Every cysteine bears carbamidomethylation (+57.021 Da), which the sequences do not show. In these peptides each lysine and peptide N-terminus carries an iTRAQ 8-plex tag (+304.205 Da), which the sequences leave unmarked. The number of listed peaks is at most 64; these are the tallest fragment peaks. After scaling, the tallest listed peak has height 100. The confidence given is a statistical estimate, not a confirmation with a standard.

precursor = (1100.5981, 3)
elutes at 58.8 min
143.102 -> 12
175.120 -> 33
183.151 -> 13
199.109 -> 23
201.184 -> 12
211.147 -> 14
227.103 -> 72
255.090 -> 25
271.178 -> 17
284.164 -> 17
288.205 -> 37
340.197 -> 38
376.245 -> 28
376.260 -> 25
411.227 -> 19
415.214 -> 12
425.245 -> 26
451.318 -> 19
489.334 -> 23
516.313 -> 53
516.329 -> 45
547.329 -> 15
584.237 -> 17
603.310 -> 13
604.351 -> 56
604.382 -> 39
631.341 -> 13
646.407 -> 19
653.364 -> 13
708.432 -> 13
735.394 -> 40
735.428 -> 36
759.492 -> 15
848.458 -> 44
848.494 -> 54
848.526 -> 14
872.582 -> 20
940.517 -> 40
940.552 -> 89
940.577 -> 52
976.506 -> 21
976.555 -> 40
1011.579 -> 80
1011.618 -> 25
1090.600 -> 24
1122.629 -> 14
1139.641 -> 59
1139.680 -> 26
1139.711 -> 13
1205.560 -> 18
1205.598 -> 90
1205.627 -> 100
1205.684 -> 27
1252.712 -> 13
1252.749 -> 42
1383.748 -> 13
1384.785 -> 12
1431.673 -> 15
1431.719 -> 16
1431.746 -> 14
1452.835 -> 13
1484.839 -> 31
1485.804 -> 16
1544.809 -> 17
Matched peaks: y1 = 175.12 | y2 = 288.21 | y4 = 516.31 | y5 = 631.34 | y8 = 940.55 | y9 = 1011.58 | y10 = 1139.64 | y11 = 1252.71 | y12 = 1383.75 | y13 = 1484.84 | b1 = 376.25 | b2 = 489.33 | b3 = 604.35 | b4 = 735.39 | b5 = 848.49 | b6 = 976.56 | b7 = 1090.60 | b8 = 1205.63 | b10 = 1431.72 | b11 = 1544.81 | y2-NH3 = 271.18 | y10-NH3 = 1122.63 | int PL-CO = 183.15 | int PE-CO = 199.11 | int PL = 211.15 | int PE = 227.10 | int PELA = 411.23
Suggested sequence: ALDMIQNDPELASLTMIQAPLVDVEIR (0.99)
Modifications: only the fixed ones | Molecular formula: C137[13C]7H243N36[15N]O46S2 | Calculated mass: 3298.7460 Da | Share of listed intensity explained: 52% | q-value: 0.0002

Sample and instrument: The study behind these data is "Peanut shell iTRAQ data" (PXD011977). The sample originates from Arachis hypogaea. Conditions of this sample: run type: fraction series; material: shell; extract: high-pH reversed-phase peptide fraction; itraq channels: mixed treatment conditions. Enzyme used for proteolysis: trypsin. Instrument: TripleTOF 5600.